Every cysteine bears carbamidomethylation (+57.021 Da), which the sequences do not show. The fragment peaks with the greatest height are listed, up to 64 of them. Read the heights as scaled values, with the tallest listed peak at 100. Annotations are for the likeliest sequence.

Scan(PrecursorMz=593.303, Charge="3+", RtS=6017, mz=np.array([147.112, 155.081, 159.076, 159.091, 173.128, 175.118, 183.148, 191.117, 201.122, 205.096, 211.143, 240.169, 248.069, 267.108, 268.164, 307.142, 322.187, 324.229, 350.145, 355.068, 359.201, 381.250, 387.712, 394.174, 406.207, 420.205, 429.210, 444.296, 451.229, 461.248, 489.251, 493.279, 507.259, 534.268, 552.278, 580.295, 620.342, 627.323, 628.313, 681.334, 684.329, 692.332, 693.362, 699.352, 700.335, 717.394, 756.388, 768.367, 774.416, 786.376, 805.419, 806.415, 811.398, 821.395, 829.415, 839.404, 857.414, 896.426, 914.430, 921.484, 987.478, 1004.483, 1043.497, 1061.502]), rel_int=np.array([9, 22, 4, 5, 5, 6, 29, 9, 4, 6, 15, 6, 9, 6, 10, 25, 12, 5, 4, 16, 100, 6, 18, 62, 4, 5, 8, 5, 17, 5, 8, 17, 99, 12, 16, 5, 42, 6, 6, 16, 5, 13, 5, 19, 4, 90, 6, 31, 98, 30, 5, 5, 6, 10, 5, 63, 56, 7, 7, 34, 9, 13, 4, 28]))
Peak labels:
147.11  y1
155.08  int GP
159.08  int SA
173.13  int LS-CO
183.15  int PI-CO
201.12  int LS
205.10  int FG
211.14  int PI
248.07  int SC
267.11  int HE
268.16  int GPI
307.14  y2
322.19  b3
324.23  int PIL
359.20  y6(2+)
381.25  int GPIL
387.71  y7(2+)
394.17  y3
420.21  b8-H2O(2+)
429.21  b8(2+)
451.23  b4
461.25  y8(2+)
489.25  y4-H2O
507.26  y4
534.27  b5-H2O
552.28  b5
620.34  y5
627.32  b12-H2O(2+)
681.33  b6-H2O
717.39  y6
768.37  b7-H2O
774.42  y7
786.38  b7
829.42  a8
839.40  b8-H2O
857.41  b8
921.48  y8
1004.48  b9
1043.50  b10-H2O
1061.50  b10
ID: ALHETFSAFGPILSCK
Probability: 99%
PTMs: only the fixed ones; Monoisotopic mass: 1776.8869 Da; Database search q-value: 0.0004

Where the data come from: The origin of the sample is Arabidopsis thaliana. enzyme=trypsin.